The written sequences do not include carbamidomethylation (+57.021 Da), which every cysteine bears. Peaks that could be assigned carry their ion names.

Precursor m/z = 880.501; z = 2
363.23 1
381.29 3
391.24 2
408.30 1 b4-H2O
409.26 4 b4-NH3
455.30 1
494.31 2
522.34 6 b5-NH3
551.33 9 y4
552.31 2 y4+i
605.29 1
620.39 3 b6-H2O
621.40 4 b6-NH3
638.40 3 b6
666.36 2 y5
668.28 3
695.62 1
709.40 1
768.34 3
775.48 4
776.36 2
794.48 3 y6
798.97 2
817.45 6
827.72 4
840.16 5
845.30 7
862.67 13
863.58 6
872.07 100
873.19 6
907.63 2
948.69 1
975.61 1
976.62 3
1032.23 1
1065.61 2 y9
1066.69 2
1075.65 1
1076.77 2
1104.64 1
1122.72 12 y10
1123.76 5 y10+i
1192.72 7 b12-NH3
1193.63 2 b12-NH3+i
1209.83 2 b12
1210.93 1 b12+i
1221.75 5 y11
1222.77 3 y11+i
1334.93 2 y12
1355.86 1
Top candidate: QPSILVGGTLKDYQIK (prob. 0.99)
Bond coverage: 7 of 15

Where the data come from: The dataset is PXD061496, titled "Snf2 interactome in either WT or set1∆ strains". The sample was sourced from Saccharomyces cerevisiae. Sample details: material: Snf2-GFP affinity purification; extract: GFP nanobody pull-down, in-gel trypsin digest. Proteolytic enzyme: trypsin. The experiment used Orbitrap Fusion as its mass spectrometer. Fragments were measured at unit resolution, so match them within 0.5 m/z.